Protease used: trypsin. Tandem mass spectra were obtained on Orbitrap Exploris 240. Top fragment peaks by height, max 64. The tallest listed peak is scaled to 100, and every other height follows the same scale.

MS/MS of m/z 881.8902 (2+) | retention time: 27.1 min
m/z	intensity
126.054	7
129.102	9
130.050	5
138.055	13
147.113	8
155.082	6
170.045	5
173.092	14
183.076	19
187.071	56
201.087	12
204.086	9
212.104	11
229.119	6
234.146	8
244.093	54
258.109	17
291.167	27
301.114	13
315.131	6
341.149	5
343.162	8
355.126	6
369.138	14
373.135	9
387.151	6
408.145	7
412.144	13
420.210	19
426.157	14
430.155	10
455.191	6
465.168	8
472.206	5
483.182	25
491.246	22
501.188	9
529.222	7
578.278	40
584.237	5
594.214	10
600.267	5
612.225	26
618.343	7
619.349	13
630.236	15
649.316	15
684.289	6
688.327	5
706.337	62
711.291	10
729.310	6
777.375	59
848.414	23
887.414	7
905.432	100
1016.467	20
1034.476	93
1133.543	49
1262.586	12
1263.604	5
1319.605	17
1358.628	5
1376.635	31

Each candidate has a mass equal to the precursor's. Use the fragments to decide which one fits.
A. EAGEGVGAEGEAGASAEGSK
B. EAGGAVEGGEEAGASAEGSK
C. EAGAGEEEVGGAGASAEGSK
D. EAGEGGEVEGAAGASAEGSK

Option D: EAGEGGEVEGAAGASAEGSK. How many b and y ions match? 15 for A, 12 for B, 11 for C and 21 for D.

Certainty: confident, 99%
Peak labels:
129.102: y1-H2O+
147.113: y1+
173.092: a2+
183.076: b2-H2O+
187.071: GE internal
201.087: b2+
229.119: EV internal
234.146: y2+
244.093: GEG internal
258.109: b3+
291.167: y3+
301.114: GEGG internal
315.131: AGEG internal
343.162: GGEV internal
369.138: b4-H2O+
373.135: EGGE internal
387.151: b4+
420.210: y4+
483.182: b6-H2O+
491.246: y5+
578.278: y6+
612.225: b7-H2O+
630.236: b7+
649.316: y7+
688.327: y8-H2O+
706.337: y8+
711.291: b8-H2O+
729.310: b8+
777.375: y9+
848.414: y10+
887.414: y11-H2O+
905.432: y11+
1016.467: y12-H2O+
1034.476: y12+
1133.543: y13+
1262.586: y14+
1319.605: y15+
1358.628: y16-H2O+
1376.635: y16+